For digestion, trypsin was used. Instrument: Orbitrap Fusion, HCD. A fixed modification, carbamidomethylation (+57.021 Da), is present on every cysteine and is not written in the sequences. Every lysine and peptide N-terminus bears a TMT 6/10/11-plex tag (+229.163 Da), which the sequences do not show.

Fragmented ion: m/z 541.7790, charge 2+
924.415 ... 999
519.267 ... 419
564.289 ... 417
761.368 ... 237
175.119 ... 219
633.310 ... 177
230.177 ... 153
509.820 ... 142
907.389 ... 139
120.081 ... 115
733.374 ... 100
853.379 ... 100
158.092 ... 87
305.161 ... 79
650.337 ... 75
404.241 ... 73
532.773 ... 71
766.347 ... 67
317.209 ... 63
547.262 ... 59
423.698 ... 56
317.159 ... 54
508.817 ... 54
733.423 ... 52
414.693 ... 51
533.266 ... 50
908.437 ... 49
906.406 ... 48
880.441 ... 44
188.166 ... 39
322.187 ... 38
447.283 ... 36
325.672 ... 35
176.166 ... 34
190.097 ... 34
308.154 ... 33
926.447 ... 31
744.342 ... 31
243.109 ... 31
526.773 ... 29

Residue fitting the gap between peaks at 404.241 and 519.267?
The residue matching the gap of 115.026 is aspartate (D), residue mass 115.027.

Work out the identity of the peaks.
120.081 Imm-F, 158.092 y1-NH3+, 175.119 y1+, 243.109 NQ internal, 305.161 y2-NH3+, 317.209 b1+, 322.187 y2+, 404.241 b2+, 519.267 b3+, 532.773 precursor-H2O++, 533.266 precursor-NH3++, 547.262 y4-NH3+, 564.289 y4+, 633.310 b4+, 733.374 a5+, 744.342 b5-NH3+, 761.368 b5+, 766.347 y6+, 880.441 a6+, 908.437 b6+

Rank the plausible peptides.
SSDNQFR
Certainty: 0.99

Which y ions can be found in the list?
y1, y2, y4 and y6.